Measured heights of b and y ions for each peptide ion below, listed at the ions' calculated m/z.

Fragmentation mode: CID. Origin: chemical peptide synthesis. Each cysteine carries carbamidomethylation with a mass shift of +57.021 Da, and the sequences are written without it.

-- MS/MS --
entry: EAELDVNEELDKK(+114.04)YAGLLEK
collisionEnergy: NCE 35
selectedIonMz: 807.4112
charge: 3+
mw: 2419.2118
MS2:
  989.510,100 (y16^2+)
  882.462,93 (y14^2+)
  931.444,48 (b15^2+)
  1110.573,46 (y18^2+)
  639.856,23 (y10^2+)
  630.382,21 (y6)
  1016.497,21 (b17^2+)
  582.343,19 (y9^2+)
  793.445,19 (y7)
  559.345,15 (y5)
  696.398,15 (y11^2+)
  825.441,12 (y13^2+)
  760.920,11 (y12^2+)
  397.226,9 (y7^2+)
  518.295,7 (y8^2+)
  330.130,4 (b3)
  959.955,4 (b16^2+)
  1035.583,4 (y8)
  1137.560,4 (b19^2+)
  389.239,3 (y3)
  657.309,3 (b6)
  502.324,2 (y4)
  558.241,2 (b5)
  771.352,2 (b7)
  814.394,2 (b13^2+)
  1146.092,2 (y19^2+)
  1163.678,2 (y9)
  1257.548,2 (b11)
  276.155,1 (y2)
  443.214,1 (b4)
  895.926,1 (b14^2+)
  1029.437,1 (b9)

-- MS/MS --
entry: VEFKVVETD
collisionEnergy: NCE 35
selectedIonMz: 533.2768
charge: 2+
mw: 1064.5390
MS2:
  466.758,100 (b8^2+)
  837.435,62 (y7)
  702.419,31 (b6)
  831.461,27 (b7)
  229.118,24 (b2)
  235.092,19 (y2)
  364.135,12 (y3)
  345.687,10 (y6^2+)
  932.509,10 (b8)
  416.234,8 (b7^2+)
  603.350,8 (b5)
  504.282,7 (b4)
  690.367,7 (y6)
  376.187,5 (b3)
  463.203,5 (y4)
  419.221,4 (y7^2+)
  562.272,3 (y5)
  966.478,3 (y8)

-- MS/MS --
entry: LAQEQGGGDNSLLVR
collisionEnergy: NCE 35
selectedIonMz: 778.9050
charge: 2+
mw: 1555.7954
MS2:
  987.522,100 (y10)
  930.500,33 (y9)
  686.844,32 (y13^2+)
  1115.580,32 (y11)
  387.271,25 (y3)
  570.288,22 (b5)
  873.479,20 (y8)
  1244.623,20 (y12)
  701.430,17 (y6)
  1382.691,17 (b14)
  442.230,13 (b4)
  274.187,12 (y2)
  500.355,11 (y4)
  587.388,11 (y5)
  856.380,11 (b9)
  1283.623,11 (b13)
  1170.539,10 (b12)
  816.457,9 (y7)
  313.187,8 (b3)
  722.363,7 (y14^2+)
  970.422,7 (b10)
  627.310,6 (b6)
  684.331,5 (b7)
  1057.454,4 (b11)
  741.353,3 (b8)
  558.294,1 (y11^2+)

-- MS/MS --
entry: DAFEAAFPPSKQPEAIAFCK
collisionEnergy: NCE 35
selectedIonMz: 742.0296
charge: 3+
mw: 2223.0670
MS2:
  935.466,100 (y8)
  810.416,72 (y14^2+)
  845.935,54 (y15^2+)
  752.325,50 (b7)
  468.236,48 (y8^2+)
  645.312,47 (b12^2+)
  881.453,46 (y16^2+)
  709.370,42 (y6)
  605.257,38 (b6)
  946.430,36 (b9)
  525.249,35 (y4)
  850.420,35 (b16^2+)
  885.938,34 (b17^2+)
  1289.616,25 (b12)
  1019.509,22 (y18^2+)
  454.212,21 (y3)
  638.333,21 (y5)
  793.878,17 (b15^2+)
  838.413,16 (y7)
  688.356,14 (y12^2+)
  534.219,13 (b5)
  693.838,13 (b13^2+)
  639.829,12 (y11^2+)
  1039.488,11 (b19^2+)
  463.182,9 (b4)
  1033.463,9 (b10)
  581.282,8 (b11^2+)
  307.143,7 (y2)
  596.313,7 (y10^2+)
  849.378,7 (b8)
  959.473,7 (b18^2+)
  1063.524,7 (y9)
  334.140,6 (b3)
  758.359,6 (b14^2+)
  1161.557,6 (b11)
  532.266,5 (y9^2+)
  419.710,4 (y7^2+)
  227.610,3 (y3^2+)
  355.189,2 (y6^2+)
  1191.619,1 (y10)
  1278.651,1 (y11)

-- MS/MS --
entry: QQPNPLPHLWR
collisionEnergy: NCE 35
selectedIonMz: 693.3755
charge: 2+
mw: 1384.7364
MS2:
  1129.626,100 (y9)
  565.273,70 (b5)
  708.394,62 (y5)
  918.531,38 (y7)
  257.124,16 (b2)
  678.357,14 (b6)
  912.469,11 (b8)
  361.198,8 (y2)
  459.769,5 (y7^2+)
  474.282,5 (y3)
  611.341,5 (y4)
  629.346,5 (y10^2+)
  1211.632,5 (b10)
  1025.553,3 (b9)
  1032.574,3 (y8)

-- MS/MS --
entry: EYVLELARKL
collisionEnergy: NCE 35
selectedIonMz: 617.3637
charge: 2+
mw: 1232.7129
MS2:
  600.419,100 (y5)
  552.842,81 (y9^2+)
  487.335,57 (y4)
  471.311,56 (y8^2+)
  729.462,42 (y6)
  842.546,33 (y7)
  293.113,30 (b2)
  392.182,21 (b3)
  416.298,19 (y3)
  505.266,12 (b4)
  260.197,11 (y2)
  974.531,11 (b8)
  941.614,10 (y8)
  747.392,6 (b6)
  634.308,5 (b5)
  1104.678,5 (y9)
  421.777,4 (y7^2+)
  818.429,4 (b7)
  365.235,2 (y6^2+)
  300.713,1 (y5^2+)